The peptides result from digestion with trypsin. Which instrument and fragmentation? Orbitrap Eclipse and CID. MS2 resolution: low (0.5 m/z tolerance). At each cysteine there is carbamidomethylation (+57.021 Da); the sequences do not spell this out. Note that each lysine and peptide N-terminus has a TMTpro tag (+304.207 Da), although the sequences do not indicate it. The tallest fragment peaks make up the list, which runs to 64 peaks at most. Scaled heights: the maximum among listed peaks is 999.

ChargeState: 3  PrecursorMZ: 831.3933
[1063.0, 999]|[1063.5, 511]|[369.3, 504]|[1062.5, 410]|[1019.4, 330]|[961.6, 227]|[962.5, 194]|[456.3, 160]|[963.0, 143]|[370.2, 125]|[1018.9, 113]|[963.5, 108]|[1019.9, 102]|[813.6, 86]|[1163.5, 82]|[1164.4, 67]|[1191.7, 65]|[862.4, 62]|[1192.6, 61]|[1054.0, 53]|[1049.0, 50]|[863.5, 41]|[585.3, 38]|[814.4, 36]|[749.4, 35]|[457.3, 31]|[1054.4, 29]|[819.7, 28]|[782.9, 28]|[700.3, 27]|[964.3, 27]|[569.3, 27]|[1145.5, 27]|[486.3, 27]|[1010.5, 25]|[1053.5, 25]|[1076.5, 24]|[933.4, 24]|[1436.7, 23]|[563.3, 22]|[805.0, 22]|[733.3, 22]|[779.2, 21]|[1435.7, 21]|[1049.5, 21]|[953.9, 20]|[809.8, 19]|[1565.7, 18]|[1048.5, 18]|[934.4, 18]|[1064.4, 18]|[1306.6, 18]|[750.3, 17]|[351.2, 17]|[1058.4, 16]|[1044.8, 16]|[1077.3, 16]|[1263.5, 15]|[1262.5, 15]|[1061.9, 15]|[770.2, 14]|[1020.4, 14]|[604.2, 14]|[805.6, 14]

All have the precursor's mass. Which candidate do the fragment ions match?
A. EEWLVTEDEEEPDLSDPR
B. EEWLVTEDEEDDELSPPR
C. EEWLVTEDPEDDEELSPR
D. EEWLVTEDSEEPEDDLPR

B

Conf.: 0.99
What each peak is: y(3) at 369.3; y(3) 13C at 370.2; y(4) at 456.3; y(4) 13C at 457.3; b(2) at 563.3; y(5) at 569.3; b(3) at 749.4; b(3) 13C at 750.3; b(10)(2+) at 782.9; y(7) at 813.6; b(4) at 862.4; b(5) at 961.6; b(14)(2+) at 1019.4; b(15)(2+) at 1062.5; b(7) at 1191.7; b(7) 13C at 1192.6; b(9) at 1435.7; b(9) 13C at 1436.7